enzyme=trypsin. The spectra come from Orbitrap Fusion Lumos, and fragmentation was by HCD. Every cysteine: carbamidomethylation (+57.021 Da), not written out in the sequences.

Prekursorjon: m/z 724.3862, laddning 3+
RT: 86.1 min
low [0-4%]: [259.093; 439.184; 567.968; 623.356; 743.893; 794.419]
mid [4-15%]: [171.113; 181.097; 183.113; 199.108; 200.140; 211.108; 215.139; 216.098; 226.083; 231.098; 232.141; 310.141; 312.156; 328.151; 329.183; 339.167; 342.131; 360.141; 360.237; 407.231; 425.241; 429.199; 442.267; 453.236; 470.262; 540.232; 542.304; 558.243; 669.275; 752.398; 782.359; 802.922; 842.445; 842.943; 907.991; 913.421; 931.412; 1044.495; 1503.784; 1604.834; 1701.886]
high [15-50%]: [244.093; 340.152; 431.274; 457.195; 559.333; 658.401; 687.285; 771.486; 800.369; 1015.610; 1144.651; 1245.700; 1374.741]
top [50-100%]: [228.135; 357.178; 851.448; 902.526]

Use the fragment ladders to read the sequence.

The precursor at m/z 724.3862, charge 3+, has a neutral mass of 2170.137 Da.

Here is the y series, read from the C-terminus and starting from water plus a proton (19.018):
y2 232.141: +213.123 = perhaps G + R, or N + V (order unknown)
y3 360.237: +128.096 = K
y4 431.274: +71.037 = A
y5 559.333: +128.059 = Q
y6 658.401: +99.068 = V
y7 771.486: +113.085 = L/I
y8 902.526: +131.040 = M
y9 1015.610: +113.084 = L/I
y10 1144.651: +129.041 = E
y11 1245.700: +101.049 = T
y12 1374.741: +129.041 = E
y13 1503.784: +129.043 = E
y14 1604.834: +101.050 = T
y15 1701.886: +97.052 = P
Last y ion to MH+: 469.26 = a gap (residues unknown)

Series: b; read from: N-terminus; start: a proton (1.007):
b2 228.135: +227.128 = perhaps A + R, or L/I + N, or Q + V (order unknown)
b3 357.178: +129.043 = E
b4 470.262: +113.084 = L/I

Combined: [227.128]ELPTEETELMLVQAK[213.123]. These steps give only the mass of each gap. I and L are not distinguished.

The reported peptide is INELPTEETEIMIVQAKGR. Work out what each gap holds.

IN accounts for the 227.128 gap (calc. 227.127).
GR accounts for the 213.123 gap (calc. 213.123).
Whole peptide: calculated 2170.130 Da, measured 2170.137.

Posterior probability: 99%
Assignments:
  357.178 b3
  902.526 y8
  228.135 b2
  851.448 y15 2+
  1015.610 y9
  658.401 y6
  771.486 y7
  1245.700 y11
  244.093 internal NE
  1144.651 y10
  559.333 y5
  457.195 internal PTEE
  687.285 internal PTEETE
  340.152 b3-NH3
  1374.741 y12
  431.274 y4
  211.108 b2-NH3
  1503.784 y13
  232.141 y2
  310.141 internal PTE-H2O
  328.151 internal PTE
  199.108 internal PT
  1604.834 y14
  907.991 y16 2+
  339.167 b3-H2O
  360.141 internal TEE
  171.113 internal PT-CO
  802.922 y14 2+
  842.943 y15-H2O 2+ iso1
  558.243 internal PTEET
  360.237 y3
  752.398 y13 2+
  842.445 y15-H2O 2+
  181.097 internal PT-H2O
  470.262 b4
  231.098 internal TE
  1701.886 y15
  329.183 a3
  226.083 internal NE-H2O
  200.140 a2
  453.236 b4-NH3
  442.267 a4
  342.131 internal TEE-H2O
  216.098 internal NE-CO
  542.304 y5-NH3
  259.093 internal EE
  623.356 y11 2+